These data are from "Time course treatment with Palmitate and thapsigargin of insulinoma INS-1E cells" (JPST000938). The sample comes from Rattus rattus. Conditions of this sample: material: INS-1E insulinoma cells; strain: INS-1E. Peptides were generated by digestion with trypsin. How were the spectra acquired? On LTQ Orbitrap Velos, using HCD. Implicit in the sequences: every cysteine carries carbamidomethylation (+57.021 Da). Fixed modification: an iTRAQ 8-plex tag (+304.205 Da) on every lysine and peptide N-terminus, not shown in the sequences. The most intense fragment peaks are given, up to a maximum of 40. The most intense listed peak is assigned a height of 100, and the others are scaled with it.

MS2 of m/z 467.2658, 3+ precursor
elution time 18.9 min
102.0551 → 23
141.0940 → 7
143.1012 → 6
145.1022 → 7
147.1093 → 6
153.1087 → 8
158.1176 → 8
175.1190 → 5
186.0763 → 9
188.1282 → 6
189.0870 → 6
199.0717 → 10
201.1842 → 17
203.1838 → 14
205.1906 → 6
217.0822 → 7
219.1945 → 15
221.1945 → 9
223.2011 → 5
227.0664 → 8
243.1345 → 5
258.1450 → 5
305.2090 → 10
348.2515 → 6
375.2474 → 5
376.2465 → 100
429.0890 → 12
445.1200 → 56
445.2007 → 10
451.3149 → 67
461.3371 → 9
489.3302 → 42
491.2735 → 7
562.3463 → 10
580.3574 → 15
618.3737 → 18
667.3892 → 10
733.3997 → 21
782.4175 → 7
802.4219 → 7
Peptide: ALEDSEK
Reliability: confident
PTMs: only the fixed ones; Precursor mass error: -4.3 ppm; Matched intensity: 62%; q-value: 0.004; Stretches of unproven order: none
Ion assignments: E immonium = 102.06; internal-SE-CO = 189.09; internal-SE-H2O = 199.07; internal-SE = 217.08; internal-LE = 243.13; cleaved tag = 305.21; a1 = 348.25; b1 = 376.25; y1 = 451.31; a2 = 461.34; b2 = 489.33; y2-H2O = 562.35; y2 = 580.36; b3 = 618.37; y3 = 667.39; b4 = 733.40; y4 = 782.42; b5-H2O = 802.42